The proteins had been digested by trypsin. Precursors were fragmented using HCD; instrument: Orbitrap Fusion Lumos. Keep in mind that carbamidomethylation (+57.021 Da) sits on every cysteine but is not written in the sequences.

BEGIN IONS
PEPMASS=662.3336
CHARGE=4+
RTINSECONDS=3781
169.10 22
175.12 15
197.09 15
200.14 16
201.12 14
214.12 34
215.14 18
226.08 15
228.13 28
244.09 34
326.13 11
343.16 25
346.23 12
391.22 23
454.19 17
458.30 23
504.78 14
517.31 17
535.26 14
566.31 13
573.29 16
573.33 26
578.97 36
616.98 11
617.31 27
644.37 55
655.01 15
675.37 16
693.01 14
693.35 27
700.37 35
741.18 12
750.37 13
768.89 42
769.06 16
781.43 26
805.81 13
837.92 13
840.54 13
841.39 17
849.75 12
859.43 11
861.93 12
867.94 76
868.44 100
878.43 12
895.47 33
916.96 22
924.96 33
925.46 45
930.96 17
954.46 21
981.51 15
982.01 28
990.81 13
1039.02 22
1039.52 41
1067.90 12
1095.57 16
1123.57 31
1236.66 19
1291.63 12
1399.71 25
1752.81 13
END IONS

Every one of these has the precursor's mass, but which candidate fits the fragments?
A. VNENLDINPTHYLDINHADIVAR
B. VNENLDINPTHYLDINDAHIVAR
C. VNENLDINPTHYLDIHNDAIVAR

Answer: A
b and y ions matched: 24 for A, 22 for B and 21 for C.

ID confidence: 99%
Ions assigned:
mz,ion
175.12,y1
197.09,b2-NH3
200.14,internal-NL-CO
214.12,b2
226.08,internal-NE-H2O
228.13,internal-NL
244.09,internal-NE
326.13,b3-NH3
343.16,b3
391.22,y7++
458.30,y4
504.78,y9++
573.33,y5
578.97,y15+++
616.98,y16+++
644.37,y6
693.01,y18+++
693.35,y18+++ M+1
700.37,y12++
768.89,y13++
781.43,y7
849.75,y22+++
859.43,y15-NH3++
867.94,y15++
868.44,y15++ M+1
878.43,y8-NH3
895.47,y8
924.96,y16++
925.46,y16++ M+1
981.51,y17++
982.01,y17++ M+1
1039.02,y18++
1039.52,y18++ M+1
1095.57,y19++
1123.57,y10
1236.66,y11
1399.71,y12